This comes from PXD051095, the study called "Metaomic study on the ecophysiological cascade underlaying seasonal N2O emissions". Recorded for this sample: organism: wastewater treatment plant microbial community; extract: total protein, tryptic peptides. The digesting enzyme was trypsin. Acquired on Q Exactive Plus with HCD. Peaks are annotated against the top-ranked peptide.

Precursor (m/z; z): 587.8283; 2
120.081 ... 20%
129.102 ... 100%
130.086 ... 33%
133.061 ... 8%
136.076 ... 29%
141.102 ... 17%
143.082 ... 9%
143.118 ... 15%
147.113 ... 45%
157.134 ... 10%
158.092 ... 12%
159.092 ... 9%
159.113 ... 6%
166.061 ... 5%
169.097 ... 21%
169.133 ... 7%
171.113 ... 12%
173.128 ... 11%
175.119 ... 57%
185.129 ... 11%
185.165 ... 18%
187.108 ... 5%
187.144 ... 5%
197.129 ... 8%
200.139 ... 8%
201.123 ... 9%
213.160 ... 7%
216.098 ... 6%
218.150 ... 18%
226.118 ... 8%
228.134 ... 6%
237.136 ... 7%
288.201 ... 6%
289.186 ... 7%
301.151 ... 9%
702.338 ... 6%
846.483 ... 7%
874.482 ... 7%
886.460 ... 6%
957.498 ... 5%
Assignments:
* 129.102 = y(1)-H2O
* 130.086 = y(1)-NH3
* 147.113 = y(1)
* 200.139 = y(2)-H2O
* 201.123 = y(2)-NH3
* 218.150 = y(2)
* 289.186 = y(3)
* 702.338 = b(6)
* 886.460 = b(8)
* 957.498 = b(9)
Proposed peptides:
#1 SRTDEIIAAAK 0.90
Elemental formula: C49H87N15O18; Theoretical neutral mass: 1173.6354 Da; Precursor mass error: +5.7 ppm; Intensity explained: 40%; Cleavages seen: 4 of 10; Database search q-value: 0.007; Neutral mass: 1173.642 Da; Stretches of unproven order: S1-I6, I7-A8